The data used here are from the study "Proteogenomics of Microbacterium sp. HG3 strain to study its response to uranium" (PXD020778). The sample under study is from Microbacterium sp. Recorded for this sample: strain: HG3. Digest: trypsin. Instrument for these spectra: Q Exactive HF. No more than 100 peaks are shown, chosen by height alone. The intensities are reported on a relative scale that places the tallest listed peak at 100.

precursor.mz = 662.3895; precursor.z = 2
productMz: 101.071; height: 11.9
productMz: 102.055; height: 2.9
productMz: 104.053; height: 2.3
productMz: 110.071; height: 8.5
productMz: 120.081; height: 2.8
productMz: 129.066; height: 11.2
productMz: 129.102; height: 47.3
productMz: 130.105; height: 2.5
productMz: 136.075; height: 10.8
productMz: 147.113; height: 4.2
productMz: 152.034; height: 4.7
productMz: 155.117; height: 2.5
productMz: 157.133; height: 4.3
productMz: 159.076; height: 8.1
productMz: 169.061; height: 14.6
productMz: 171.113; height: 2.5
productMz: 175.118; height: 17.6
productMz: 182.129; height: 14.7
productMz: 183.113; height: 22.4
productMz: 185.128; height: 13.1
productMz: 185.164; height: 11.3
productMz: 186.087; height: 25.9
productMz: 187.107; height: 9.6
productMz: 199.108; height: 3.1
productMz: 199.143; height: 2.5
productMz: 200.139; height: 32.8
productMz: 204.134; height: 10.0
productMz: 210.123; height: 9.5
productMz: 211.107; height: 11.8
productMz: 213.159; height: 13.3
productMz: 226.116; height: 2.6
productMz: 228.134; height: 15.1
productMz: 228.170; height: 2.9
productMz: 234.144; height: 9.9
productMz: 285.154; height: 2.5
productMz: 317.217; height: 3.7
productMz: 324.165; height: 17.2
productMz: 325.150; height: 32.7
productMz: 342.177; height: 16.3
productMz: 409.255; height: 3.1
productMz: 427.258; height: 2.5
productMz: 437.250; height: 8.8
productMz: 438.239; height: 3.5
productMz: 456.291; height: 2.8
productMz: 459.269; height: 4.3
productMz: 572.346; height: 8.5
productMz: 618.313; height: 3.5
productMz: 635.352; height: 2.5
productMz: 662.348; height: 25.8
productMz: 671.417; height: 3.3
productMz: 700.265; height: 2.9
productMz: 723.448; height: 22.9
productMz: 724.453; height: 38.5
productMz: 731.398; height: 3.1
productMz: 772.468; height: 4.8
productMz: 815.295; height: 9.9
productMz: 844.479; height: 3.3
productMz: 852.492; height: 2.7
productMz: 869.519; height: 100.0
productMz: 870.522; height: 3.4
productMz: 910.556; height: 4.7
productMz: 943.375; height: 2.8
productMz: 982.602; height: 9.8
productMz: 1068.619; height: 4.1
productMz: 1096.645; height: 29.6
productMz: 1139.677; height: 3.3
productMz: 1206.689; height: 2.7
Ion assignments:
  101.07 a1
  171.11 PT-CO internal
  175.12 y1
  185.16 VL-CO internal
  186.09 NA internal
  199.11 PT internal
  200.14 a2
  210.12 b2-H2O
  211.11 b2-NH3
  213.16 VL internal
  228.13 b2
  285.15 VNA internal
  324.17 b3-H2O
  325.15 b3-NH3
  342.18 b3
  437.25 b4-H2O
  438.24 b4-NH3
  459.27 y4
  572.35 y5
  635.35 b6-H2O
  671.42 y6
  772.47 y7
  852.49 y8-NH3
  869.52 y8
  870.52 y8 isotope
  982.60 y9
  1096.65 y10
Candidate sequences:
#1 QVNLPTVLVNAR	high
PTMs: none; Error: -2.0 ppm; Matched intensity: 53%; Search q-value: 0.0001